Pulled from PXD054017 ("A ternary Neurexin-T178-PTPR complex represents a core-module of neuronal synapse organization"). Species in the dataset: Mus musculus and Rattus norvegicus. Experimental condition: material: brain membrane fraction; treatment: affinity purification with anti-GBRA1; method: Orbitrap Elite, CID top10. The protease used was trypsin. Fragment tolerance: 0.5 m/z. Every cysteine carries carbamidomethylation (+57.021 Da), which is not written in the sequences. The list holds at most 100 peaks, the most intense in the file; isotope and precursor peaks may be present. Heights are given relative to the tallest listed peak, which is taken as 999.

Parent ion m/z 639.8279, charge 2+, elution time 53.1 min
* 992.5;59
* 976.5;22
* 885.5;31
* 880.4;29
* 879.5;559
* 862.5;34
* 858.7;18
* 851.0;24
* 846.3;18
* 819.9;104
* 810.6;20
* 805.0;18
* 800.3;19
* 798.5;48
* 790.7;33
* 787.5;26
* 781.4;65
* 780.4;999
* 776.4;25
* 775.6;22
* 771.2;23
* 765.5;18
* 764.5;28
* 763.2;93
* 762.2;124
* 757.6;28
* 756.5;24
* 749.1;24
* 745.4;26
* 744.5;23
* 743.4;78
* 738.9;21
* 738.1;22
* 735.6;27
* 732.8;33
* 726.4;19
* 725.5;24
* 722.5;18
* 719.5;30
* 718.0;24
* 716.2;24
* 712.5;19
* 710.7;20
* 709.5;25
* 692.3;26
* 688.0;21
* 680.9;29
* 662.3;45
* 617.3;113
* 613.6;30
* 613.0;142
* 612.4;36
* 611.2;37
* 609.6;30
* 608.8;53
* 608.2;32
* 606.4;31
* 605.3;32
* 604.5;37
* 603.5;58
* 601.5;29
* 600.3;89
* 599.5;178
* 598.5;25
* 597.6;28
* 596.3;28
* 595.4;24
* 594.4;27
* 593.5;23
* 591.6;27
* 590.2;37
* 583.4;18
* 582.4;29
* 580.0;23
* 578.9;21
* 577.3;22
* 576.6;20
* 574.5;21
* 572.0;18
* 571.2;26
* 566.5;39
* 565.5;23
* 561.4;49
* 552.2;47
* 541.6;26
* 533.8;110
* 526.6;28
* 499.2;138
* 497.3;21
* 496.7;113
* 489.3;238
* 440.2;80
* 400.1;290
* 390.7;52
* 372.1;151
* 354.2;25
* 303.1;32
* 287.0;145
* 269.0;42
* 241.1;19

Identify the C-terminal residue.
The residue is arginine (R).

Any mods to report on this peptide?
Yes. Modification(s): formylation on the N-terminus.

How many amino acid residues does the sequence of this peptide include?
9 residues long.

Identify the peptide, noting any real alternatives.
(fo)-EEIVYQWKR, probable, 90%

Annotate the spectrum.
269.0 → b2-H2O
287.0 → b2
303.1 → y2
372.1 → a3
400.1 → b3
440.2 → y6^2+
489.3 → y3
496.7 → y7^2+
499.2 → b4
617.3 → y4
662.3 → b5
780.4 → y5
781.4 → y5 isotope
879.5 → y6
880.4 → y6 isotope
976.5 → b7
992.5 → y7

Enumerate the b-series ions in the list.
b2, b3, b4, b5 and b7.

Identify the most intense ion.
m/z 780.4 is due to y5, that is, the last 5 residues (YQWKR), charge 1+.

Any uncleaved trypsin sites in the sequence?
Number missed: 1, directly after K8.

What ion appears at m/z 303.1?
What appears at m/z 303.1 is y2, namely the last 2 residues (KR), charge 1+.